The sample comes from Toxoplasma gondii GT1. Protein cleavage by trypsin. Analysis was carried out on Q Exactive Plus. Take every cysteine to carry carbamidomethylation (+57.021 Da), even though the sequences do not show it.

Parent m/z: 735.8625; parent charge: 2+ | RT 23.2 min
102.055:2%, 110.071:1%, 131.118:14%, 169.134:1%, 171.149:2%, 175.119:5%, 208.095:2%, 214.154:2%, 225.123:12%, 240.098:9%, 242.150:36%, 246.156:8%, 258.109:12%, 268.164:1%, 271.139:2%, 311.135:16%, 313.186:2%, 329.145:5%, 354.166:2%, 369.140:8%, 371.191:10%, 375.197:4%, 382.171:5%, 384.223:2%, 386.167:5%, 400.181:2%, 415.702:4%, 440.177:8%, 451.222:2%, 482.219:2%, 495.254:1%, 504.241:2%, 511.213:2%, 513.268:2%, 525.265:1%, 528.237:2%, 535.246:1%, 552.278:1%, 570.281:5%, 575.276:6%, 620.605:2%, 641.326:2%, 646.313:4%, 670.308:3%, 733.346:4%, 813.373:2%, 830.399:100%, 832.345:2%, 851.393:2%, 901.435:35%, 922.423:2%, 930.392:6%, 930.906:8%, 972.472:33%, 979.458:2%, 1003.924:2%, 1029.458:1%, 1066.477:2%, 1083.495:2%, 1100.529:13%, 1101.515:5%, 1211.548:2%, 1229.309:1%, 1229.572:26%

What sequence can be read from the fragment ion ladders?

The precursor's neutral mass is 1469.710 Da, given m/z 735.8625 and charge 2+.

y series, reading in from the C-terminus, initial value water plus a proton (19.018):
y1 175.119: +156.101 = R
y2 246.156: +71.037 = A
y3 375.197: +129.041 = E
y4 504.241: +129.044 = E
y5 575.276: +71.035 = A
y6 646.313: +71.037 = A
y7 733.346: +87.033 = S
y8 830.399: +97.053 = P
y9 901.435: +71.036 = A
y10 972.472: +71.037 = A
y11 1100.529: +128.057 = Q
y12 1229.572: +129.043 = E
Step from the final y ion to the whole peptide (MH+): 241.15 = possibly L/I + Q (order not shown)

Start at 1.007 (a proton) and follow the b series from the N-terminus:
b2 242.150: +241.143 = possibly L/I + Q (order not shown)
b3 371.191: +129.041 = E
b5 570.281: +199.090 = possibly A + Q (order not shown)
b6 641.326: +71.045 = A

Putting the steps together: [241.143 Da]EQAAPSAAEEAR. This is not a full sequence.

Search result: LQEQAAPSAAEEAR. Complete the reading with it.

LQ weighs 241.143, for the gap of 241.143.
The peptide's calculated mass is 1469.711 Da.

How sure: very strong
Matched peaks: {"immonium E": 102.055, "y1": 175.119, "a2": 214.154, "b2-NH3": 225.123, "internal QE-H2O": 240.098, "b2": 242.150, "y2": 246.156, "internal QE": 258.109, "internal QAA": 271.139, "internal EQA-H2O": 311.135, "internal EQA": 329.145, "b3-NH3": 354.166, "b3": 371.191, "y3": 375.197, "internal QEQ": 386.167, "internal EQAA": 400.181, "y8^2": 415.702, "y9^2": 451.222, "b4-NH3": 482.219, "y4": 504.241, "b5-H2O": 552.278, "b5": 570.281, "y5": 575.276, "b6": 641.326, "y6": 646.313, "y13-H2O^2": 670.308, "y7": 733.346, "y8-NH3": 813.373, "y8": 830.399, "y9": 901.435, "y10": 972.472, "y11-NH3": 1083.495, "y11": 1100.529, "y12": 1229.572}